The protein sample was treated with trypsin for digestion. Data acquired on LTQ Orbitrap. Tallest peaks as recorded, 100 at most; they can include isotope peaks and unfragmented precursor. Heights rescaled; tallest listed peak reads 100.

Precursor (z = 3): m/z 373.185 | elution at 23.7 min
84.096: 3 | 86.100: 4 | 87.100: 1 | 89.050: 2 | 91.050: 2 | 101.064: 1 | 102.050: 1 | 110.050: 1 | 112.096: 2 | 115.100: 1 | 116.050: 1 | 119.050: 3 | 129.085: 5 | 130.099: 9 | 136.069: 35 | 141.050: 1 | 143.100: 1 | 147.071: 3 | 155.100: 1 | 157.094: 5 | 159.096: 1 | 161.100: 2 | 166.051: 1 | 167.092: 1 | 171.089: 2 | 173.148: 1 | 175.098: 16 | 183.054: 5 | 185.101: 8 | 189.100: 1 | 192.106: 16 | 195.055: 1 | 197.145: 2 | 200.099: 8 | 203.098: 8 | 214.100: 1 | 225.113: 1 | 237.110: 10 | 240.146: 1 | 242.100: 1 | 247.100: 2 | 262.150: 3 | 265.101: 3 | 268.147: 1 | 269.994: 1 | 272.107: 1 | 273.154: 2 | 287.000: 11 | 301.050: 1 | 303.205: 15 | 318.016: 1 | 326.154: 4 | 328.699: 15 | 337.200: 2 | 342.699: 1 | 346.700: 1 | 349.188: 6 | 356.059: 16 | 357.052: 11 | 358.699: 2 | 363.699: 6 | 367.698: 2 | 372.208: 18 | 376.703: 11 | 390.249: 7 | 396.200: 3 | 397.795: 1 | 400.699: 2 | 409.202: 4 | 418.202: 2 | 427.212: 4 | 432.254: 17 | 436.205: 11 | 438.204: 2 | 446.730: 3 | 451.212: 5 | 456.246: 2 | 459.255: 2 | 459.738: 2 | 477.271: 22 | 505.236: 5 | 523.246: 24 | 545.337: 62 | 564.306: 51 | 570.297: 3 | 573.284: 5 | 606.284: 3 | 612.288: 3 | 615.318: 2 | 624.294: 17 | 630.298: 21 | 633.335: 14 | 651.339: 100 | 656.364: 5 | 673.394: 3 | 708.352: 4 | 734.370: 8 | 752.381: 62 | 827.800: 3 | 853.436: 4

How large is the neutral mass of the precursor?
1116.533 Da, calculated as (m/z − 1.00728) × 3.

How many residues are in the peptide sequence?
It has 10 residues.

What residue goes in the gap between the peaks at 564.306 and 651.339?
The difference is 87.033, which corresponds to serine (S), residue mass 87.032.

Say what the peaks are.
390.249 is y3, 477.271 is y4, 564.306 is y5, 651.339 is y6, 752.381 is y7, 376.703 is y7^2+, 853.436 is y8, 427.212 is y8^2+, 633.335 is y6-H2O, 734.370 is y7-H2O, 367.698 is y7-H2O^2+, 418.202 is internal SSSR

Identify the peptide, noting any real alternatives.
YTTTSSSSRK
Confidence in the match: 0.99

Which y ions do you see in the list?
y3, y4, y5, y6, y7 and y8.

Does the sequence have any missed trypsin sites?
No cut occurred after R9, so the count is 1.

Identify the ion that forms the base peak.
m/z 651.339 is identified as y6, representing the last 6 residues (SSSSRK), charge 1+.